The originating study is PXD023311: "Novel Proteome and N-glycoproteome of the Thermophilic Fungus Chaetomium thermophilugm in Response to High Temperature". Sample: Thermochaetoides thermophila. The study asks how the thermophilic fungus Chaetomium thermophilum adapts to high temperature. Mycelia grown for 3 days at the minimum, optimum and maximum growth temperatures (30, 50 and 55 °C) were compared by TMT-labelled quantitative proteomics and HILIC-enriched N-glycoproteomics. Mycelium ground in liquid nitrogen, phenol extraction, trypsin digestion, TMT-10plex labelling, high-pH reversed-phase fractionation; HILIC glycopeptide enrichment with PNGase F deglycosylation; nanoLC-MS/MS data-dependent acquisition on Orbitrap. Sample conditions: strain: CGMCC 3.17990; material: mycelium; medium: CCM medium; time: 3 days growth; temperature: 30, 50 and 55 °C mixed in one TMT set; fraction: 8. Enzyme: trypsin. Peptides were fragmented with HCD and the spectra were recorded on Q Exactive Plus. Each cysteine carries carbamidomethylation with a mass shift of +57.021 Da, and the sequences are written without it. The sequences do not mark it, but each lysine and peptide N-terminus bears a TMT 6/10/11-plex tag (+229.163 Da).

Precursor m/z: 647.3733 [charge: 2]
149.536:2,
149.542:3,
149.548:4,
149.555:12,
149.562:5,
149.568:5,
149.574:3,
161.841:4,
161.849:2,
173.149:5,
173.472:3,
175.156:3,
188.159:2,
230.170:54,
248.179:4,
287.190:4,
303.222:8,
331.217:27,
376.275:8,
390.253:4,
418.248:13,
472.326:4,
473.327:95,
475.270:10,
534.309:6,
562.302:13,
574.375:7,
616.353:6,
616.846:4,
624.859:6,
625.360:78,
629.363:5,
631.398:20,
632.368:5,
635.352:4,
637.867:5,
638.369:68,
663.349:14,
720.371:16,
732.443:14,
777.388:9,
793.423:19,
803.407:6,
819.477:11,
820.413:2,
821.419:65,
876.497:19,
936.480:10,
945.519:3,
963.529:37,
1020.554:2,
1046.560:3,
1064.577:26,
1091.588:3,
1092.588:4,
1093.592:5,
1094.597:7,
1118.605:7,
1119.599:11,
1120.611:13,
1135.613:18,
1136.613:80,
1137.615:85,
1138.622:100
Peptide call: TSGSTGTPK - 99%
Mods: only the fixed ones
Elemental formula: C49[13C]8H98N12[15N]2O19
Precursor mass error: -1.6 ppm
Cleavages seen: 8 of 8
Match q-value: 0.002
Precursor neutral mass: 1292.732 Da
Order not fixed by the main ion series: none
Peak identities: 473.327: y2; 638.369: p-H2O 2+; 821.419: b7; 230.170: intact tag; 963.529: y8; 331.217: b1; 631.398: y4; 876.497: y7; 793.423: a7; 720.371: b6; 663.349: b5; 732.443: y5; 418.248: b2; 562.302: b4; 819.477: y6; 475.270: b3; 376.275: y1; 303.222: a1; 574.375: y3; 803.407: b7-H2O; 534.309: a4; 635.352: a5; 390.253: a2; 945.519: y8-H2O